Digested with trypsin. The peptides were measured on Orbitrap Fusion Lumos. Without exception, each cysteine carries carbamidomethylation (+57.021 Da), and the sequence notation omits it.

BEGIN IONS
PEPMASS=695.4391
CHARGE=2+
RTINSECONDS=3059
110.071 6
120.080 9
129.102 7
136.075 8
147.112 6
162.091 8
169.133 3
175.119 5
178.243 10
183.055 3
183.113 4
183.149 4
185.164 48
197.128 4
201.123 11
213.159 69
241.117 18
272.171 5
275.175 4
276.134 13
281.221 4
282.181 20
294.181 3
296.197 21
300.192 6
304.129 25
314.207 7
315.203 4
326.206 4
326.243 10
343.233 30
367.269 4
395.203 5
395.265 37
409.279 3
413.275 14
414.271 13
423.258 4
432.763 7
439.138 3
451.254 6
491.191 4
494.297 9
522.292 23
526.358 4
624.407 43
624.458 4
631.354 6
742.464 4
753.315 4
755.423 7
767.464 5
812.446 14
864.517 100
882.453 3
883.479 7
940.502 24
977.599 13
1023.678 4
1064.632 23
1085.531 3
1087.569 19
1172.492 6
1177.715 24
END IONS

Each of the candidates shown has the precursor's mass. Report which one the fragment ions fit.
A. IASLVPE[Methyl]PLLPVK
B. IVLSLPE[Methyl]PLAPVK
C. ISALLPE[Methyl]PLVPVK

Option B. The b and y ion matches total 2 for A, 14 for B and 3 for C.

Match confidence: 90%
Peak identities:
m/z 864.52: y8
m/z 213.16: b2
m/z 185.16: a2
m/z 624.41: y6
m/z 395.27: b4-H2O
m/z 343.23: y3
m/z 1177.72: y11
m/z 1064.63: y10
m/z 522.29: int. PE[Methyl]PLA
m/z 296.20: int. LSL-H2O
m/z 282.18: int. PLA
m/z 241.12: int. PE[Methyl]
m/z 413.28: b4
m/z 977.60: y9
m/z 414.27: y4
m/z 201.12: int. LS
m/z 326.24: b3
m/z 129.10: y1-H2O
m/z 314.21: int. LSL
m/z 432.76: y8^2+
m/z 451.25: int. LPE[Methyl]P
m/z 300.19: int. VLS
m/z 147.11: y1
m/z 767.46: y7
m/z 197.13: int. PV
m/z 183.11: int. LS-H2O
m/z 526.36: b5
m/z 326.21: y3-NH3
m/z 169.13: int. PV-CO